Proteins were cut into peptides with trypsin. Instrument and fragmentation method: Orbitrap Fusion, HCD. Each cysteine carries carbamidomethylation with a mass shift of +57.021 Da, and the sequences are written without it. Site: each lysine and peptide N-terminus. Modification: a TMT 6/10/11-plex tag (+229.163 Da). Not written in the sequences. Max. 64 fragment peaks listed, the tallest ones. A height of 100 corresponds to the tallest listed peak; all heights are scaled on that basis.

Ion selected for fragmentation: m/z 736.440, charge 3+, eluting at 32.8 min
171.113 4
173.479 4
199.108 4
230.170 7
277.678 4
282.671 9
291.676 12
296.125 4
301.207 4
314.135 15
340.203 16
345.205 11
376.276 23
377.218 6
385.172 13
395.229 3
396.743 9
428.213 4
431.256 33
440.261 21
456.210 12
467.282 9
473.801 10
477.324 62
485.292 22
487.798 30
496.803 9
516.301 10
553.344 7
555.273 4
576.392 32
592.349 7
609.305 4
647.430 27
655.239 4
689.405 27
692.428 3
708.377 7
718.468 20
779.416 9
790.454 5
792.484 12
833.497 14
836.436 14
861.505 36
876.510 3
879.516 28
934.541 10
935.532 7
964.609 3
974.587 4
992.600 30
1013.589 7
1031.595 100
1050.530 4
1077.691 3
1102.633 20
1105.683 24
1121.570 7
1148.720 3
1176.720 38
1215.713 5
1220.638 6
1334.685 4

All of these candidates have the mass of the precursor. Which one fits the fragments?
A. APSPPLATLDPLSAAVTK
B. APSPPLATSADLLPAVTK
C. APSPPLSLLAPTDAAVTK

Answer: C

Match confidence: firm
Fragment assignments:
| m/z | ion |
|---|---|
| 171.113 | int(AV) |
| 199.108 | int(PT) |
| 230.170 | whole tag |
| 296.125 | int(PTD-18) |
| 301.207 | b1 |
| 314.135 | int(PTD) |
| 376.276 | y1 |
| 385.172 | int(APTD) |
| 395.229 | int(SPPL) |
| 456.210 | int(PTDAA) |
| 467.282 | b3-18 |
| 477.324 | y2 |
| 485.292 | b3 |
| 516.301 | y8(2+) |
| 576.392 | y3 |
| 647.430 | y4 |
| 718.468 | y5 |
| 792.484 | b6 |
| 833.497 | y6 |
| 861.505 | b7-18 |
| 879.516 | b7 |
| 934.541 | y7 |
| 964.609 | a8 |
| 974.587 | b8-18 |
| 992.600 | b8 |
| 1013.589 | y8-18 |
| 1031.595 | y8 |
| 1077.691 | a9 |
| 1102.633 | y9 |
| 1105.683 | b9 |
| 1148.720 | a10 |
| 1176.720 | b10 |
| 1215.713 | y10 |